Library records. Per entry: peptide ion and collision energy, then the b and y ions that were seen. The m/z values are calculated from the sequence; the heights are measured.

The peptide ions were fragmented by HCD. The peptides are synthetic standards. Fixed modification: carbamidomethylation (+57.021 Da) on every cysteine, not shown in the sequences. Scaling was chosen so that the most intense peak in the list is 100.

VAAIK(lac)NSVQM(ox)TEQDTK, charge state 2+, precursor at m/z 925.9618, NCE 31
[147.113,47%] y1
[171.113,62%] b2
[242.150,100%] b3
[248.160,29%] y2
[355.234,34%] b4
[363.187,17%] y3
[491.246,57%] y4
[492.280,1%] b9^2
[555.350,3%] b5
[620.289,25%] y5
[648.790,22%] y11^2
[669.393,2%] b6
[721.336,22%] y6
[748.849,13%] y12^2
[805.391,12%] y13^2
[855.493,2%] b8
[868.372,18%] y7
[996.430,19%] y8
[1095.499,6%] y9
[1182.531,20%] y10
[1296.574,39%] y11
[1496.690,27%] y12

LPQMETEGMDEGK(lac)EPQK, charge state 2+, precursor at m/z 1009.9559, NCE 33
[211.144,21%] b2
[339.203,18%] b3
[372.224,100%] y3
[470.243,17%] b4
[501.267,20%] y4
[758.404,29%] y6
[887.447,27%] y7
[953.414,24%] y16^2
[1002.474,17%] y8
[1133.514,16%] y9
[1190.536,28%] y10
[1319.578,25%] y11
[1420.626,31%] y12
[1549.669,27%] y13
[1680.709,30%] y14

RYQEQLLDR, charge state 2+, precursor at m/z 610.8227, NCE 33
[175.119,100%] y1
[290.146,6%] y2
[320.172,4%] b2
[353.169,3%] b5^2
[403.230,2%] y3
[409.711,2%] b6^2
[448.230,3%] b3
[516.314,3%] y4
[577.273,14%] b4
[644.373,16%] y5
[705.331,19%] b5
[773.415,7%] y6
[818.416,22%] b6
[901.474,12%] y7
[931.500,15%] b7
[1046.526,80%] b8
[1064.537,33%] y8

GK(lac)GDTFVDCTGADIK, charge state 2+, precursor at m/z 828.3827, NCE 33
[147.113,100%] y1
[258.145,68%] b2
[260.197,37%] y2
[315.166,35%] b3
[430.193,74%] b4
[531.241,55%] b5
[777.378,52%] b7

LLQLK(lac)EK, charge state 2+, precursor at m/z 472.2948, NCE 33
[147.113,41%] y1
[227.175,36%] b2
[276.155,32%] y2
[355.234,15%] b3
[476.271,82%] y3
[589.356,73%] y4
[717.414,100%] y5
[830.498,46%] y6